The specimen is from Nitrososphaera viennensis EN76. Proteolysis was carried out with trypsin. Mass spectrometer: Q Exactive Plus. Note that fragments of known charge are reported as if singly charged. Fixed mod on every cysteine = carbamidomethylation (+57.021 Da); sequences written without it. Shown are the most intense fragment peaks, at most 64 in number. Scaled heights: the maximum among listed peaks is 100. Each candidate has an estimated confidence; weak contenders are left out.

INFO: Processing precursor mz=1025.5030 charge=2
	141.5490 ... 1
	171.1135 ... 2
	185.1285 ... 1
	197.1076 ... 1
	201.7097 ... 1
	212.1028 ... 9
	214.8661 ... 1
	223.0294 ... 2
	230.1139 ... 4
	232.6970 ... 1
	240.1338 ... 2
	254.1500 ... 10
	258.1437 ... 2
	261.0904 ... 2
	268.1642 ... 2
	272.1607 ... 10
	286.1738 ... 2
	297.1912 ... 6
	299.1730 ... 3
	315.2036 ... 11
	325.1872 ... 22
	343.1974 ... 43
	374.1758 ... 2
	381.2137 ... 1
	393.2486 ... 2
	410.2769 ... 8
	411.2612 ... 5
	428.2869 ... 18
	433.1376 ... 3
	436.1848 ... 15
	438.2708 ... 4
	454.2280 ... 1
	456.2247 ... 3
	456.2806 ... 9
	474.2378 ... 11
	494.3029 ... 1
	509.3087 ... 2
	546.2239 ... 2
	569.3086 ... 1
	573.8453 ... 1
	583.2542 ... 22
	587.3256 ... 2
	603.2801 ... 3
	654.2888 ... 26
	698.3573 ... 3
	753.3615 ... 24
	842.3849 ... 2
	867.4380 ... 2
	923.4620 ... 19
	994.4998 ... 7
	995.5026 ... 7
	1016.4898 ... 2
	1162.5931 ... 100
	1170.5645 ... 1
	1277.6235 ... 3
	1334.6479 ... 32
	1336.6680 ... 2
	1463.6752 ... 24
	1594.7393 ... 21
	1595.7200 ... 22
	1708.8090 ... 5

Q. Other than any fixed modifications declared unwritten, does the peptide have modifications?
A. No, there is none to report.

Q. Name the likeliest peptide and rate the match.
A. IGTAIMEGDPAAGIVAFCEK (confidence 0.99)

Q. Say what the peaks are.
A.
y_11+: 1162.5931
b_4+: 343.1974
y_13+: 1334.6479
y_5+: 654.2888
y_6+: 753.3615
y_14+: 1463.6752
y_4+: 583.2542
b_4-H2O+: 325.1872
y_15+: 1594.7393
y_8+: 923.4620
a_5+: 428.2869
y_3+: 436.1848
a_4+: 315.2036
b_3+: 272.1607
b_3-H2O+: 254.1500
b_5+: 456.2806
internal GTA-H2O: 212.1028
y_9+ isotope: 995.5026
y_9+: 994.4998
b_5-H2O+: 438.2708
internal GTA: 230.1139
y_12+: 1277.6235
internal MEGD: 433.1376
b_7-H2O+: 698.3573
b_2+: 171.1135
precursor-H2O++: 1016.4898
internal PAA: 240.1338
internal PAAGIV: 509.3087
internal ME: 261.0904
internal IME: 374.1758
y_2-H2O+: 258.1437
internal TAI: 286.1738
internal TAI-H2O: 268.1642
b_6+: 587.3256
b_6-H2O+: 569.3086
internal AI: 185.1285

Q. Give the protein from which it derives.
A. Putative UspA domain protein (NVIE_006640, A0A060HDV8), residues 83 to 102.

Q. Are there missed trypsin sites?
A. No missed sites.

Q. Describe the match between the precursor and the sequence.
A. Compared with the calculated m/z (1025.5028), the error amounts to +0.2 ppm.

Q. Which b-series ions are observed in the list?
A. b2, b3, b4, b5 and b6.